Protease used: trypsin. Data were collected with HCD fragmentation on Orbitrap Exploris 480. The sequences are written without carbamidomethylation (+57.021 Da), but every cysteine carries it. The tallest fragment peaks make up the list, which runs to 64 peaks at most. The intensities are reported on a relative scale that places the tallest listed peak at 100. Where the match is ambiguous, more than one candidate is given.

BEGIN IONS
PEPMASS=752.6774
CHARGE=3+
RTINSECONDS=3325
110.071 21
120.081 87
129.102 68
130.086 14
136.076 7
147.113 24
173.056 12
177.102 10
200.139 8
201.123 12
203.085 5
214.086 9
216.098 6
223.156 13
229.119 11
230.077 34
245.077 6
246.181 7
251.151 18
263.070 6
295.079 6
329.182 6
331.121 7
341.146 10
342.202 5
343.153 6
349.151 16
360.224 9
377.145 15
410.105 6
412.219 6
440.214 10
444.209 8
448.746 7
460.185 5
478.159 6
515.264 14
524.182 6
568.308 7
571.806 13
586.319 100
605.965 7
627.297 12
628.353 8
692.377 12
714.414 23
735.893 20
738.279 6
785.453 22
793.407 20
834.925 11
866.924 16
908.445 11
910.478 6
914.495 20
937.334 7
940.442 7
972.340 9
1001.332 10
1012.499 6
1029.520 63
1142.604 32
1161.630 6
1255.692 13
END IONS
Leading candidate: DGGFM[+15.9949]M[+15.9949]DSGALIDEAKPENVK, 99%
PTMs: oxidation on M5 and oxidation on M6
Formula: C94H150N24O36S2
Monoisotopic mass: 2255.0086 Da
Precursor mass error: +0.8 ppm
Intensity explained: 85%
Neutral mass: 2255.010 Da
Fragment annotation:
147.113: y1
246.181: y2
360.224: y3
586.319: y5
714.414: y6
785.453: y7
914.495: y8
1029.520: y9
515.264: y9 2+
1142.604: y10
571.806: y10 2+
1255.692: y11
628.353: y11 2+
692.377: y13 2+
735.893: y14 2+
793.407: y15 2+
866.924: y16 2+
940.442: y17 2+
173.056: b2
230.077: b3
377.145: b4
524.182: b5
1001.332: b10
129.102: y1-H2O
130.086: y1-NH3
568.308: y5-H2O
448.746: y8-H2O 2+
1012.499: y9-NH3
834.925: y16-CH4SO 2+
908.445: y17-CH4SO 2+
460.185: b5-CH4SO
937.334: b10-CH4SO
349.151: a4
200.139: AK internal
201.123: ID-CO internal
216.098: SGA internal
229.119: ID internal
245.077: DE internal
263.070: M[+15.9949]D internal
295.079: M[+15.9949]M[+15.9949] internal
329.182: EAK internal
341.146: PEN internal
342.202: LID internal
410.105: M[+15.9949]M[+15.9949]D internal
440.214: PENV internal
444.209: DEAK internal
120.081: immonium F